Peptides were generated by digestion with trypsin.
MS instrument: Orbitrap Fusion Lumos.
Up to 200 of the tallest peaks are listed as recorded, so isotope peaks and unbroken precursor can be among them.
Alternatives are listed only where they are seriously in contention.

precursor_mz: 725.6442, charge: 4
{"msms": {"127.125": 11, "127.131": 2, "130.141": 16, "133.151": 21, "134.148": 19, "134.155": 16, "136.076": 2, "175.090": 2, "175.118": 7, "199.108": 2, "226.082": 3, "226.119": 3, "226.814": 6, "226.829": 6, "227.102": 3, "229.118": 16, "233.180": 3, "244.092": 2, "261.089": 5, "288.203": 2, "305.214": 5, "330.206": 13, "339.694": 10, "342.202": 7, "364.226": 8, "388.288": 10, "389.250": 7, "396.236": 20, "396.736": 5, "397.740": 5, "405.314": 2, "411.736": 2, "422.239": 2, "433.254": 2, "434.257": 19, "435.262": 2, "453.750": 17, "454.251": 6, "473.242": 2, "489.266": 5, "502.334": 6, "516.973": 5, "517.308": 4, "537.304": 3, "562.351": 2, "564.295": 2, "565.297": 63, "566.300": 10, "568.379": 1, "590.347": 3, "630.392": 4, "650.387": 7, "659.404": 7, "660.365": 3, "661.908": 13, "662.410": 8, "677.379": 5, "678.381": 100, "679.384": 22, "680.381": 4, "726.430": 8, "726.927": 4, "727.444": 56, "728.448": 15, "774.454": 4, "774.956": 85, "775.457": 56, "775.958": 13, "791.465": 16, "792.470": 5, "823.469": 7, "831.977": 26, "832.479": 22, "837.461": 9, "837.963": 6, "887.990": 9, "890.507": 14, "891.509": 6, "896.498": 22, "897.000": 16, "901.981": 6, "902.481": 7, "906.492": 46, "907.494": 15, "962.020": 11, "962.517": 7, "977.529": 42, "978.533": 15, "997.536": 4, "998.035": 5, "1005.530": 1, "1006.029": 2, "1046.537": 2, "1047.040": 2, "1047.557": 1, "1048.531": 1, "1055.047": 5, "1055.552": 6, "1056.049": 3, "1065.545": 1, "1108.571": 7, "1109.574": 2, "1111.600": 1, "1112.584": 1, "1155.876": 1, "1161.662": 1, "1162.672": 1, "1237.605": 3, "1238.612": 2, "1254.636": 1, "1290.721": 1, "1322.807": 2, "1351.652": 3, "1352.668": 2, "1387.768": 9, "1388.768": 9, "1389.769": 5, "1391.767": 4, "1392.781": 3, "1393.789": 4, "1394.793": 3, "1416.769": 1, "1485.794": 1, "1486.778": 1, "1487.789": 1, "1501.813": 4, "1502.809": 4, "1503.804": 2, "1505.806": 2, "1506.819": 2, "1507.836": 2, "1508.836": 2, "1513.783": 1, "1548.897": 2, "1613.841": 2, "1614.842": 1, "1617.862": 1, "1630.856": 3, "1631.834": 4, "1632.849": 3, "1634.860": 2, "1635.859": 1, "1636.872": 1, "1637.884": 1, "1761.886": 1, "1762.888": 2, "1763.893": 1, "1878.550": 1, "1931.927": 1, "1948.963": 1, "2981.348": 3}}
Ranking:
1. [TMTpro]-EMLLDAMENPEK[TMTpro]YPQLTIR (confidence 99%)
PTMs: a TMTpro tag on the N-terminus and a TMTpro tag on K12
Formula: C116[13C]14H213N27[15N]4O38S2
Calculated monoisotopic mass: 2898.5480 Da
Precursor error: -0.1 ppm
Bonds covered: 17 of 18
Order taken from the database: P10-E11
Labelled peaks:
reporter ion	127.125
reporter ion	127.131
reporter ion	130.141
reporter ion	133.151
reporter ion	134.148
reporter ion	134.155
immonium Y	136.076
y1	175.118
internal PE-CO	199.108
internal EN-H2O	226.082
internal PQ	226.119
internal PE	227.102
internal LD	229.118
internal EN	244.092
internal ME	261.089
y2	288.203
tag ion	305.214
internal LLD	342.202
y6++	364.226
y3	389.250
b1	434.257
b1 iso1	435.262
internal MLLD	473.242
y4	502.334
y10+++	516.973
y10+++ iso1	517.308
a2	537.304
internal EK[TMTpro]	562.351
b2	565.297
b2 iso1	566.300
y5	630.392
a3	650.387
internal PEK[TMTpro]	659.404
b3-H2O	660.365
y8++	661.908
y8++ iso1	662.410
b3	678.381
b3 iso1	679.384
b3 iso2	680.381
y6	727.444
y6 iso1	728.448
y10++	774.956
y10++ iso1	775.457
y10++ iso2	775.958
b4	791.465
b4 iso1	792.470
y11-NH3++	823.469
y11++	831.977
y11++ iso1	832.479
y12-NH3++	887.990
y7	890.507
y7 iso1	891.509
y12++	896.498
y12++ iso1	897.000
b5	906.492
b5 iso1	907.494
y13++	962.020
y13++ iso1	962.517
b6	977.529
b6 iso1	978.533
y14++	997.536
y14++ iso1	998.035
b12++	1005.530
b12++ iso1	1006.029
y15-NH3++	1046.537
y15-NH3++ iso1	1047.040
y15++	1055.047
y15++ iso1	1055.552
y15++ iso2	1056.049
b7	1108.571
b7 iso1	1109.574
y16++	1111.600
b8	1237.605
b8 iso1	1238.612
y8	1322.807
b9	1351.652
y10	1548.897